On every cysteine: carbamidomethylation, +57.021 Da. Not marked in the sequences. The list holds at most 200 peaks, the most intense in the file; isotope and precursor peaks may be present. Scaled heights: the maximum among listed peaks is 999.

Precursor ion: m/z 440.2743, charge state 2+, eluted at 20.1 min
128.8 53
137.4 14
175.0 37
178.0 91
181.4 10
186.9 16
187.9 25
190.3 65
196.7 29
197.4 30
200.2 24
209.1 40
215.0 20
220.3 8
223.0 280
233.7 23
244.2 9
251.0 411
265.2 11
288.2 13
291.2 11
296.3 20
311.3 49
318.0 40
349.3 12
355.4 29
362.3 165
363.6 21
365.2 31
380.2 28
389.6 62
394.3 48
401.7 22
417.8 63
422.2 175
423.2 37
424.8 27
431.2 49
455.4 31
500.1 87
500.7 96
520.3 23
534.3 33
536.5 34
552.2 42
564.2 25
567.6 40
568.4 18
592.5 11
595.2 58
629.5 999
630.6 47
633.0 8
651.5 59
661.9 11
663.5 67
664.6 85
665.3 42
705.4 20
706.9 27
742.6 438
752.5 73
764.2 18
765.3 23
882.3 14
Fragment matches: y1 +R (175.0), y4 +VII (500.7), y5 +E (629.5), y6 +L (742.6), b3 +HLE (380.2), b3-H2O (362.3), a2 (223.0), b2 or y4 2+ (251.0), y5 iso1 (630.6)
Sequence: HLEVIIR - 99%
PTMs: none | Molecular formula: C40H70N12O10 | Intensity explained: 55% | Backbone bonds with an ion: 4 of 6 | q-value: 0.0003 | From protein: DNA-directed RNA polymerase subunit beta' (rpoC, A0A5D0WIR9) | Location: 1043-1049 | Species: Acetobacterium wieringae

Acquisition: The study's record names Acetobacterium wieringae and Anaerotignum neopropionicum DSM 3847. The proteins were cleaved with trypsin. Instrument = LTQ Orbitrap; fragmentation = CID. Fragments were measured at unit resolution, so match them within 0.5 m/z.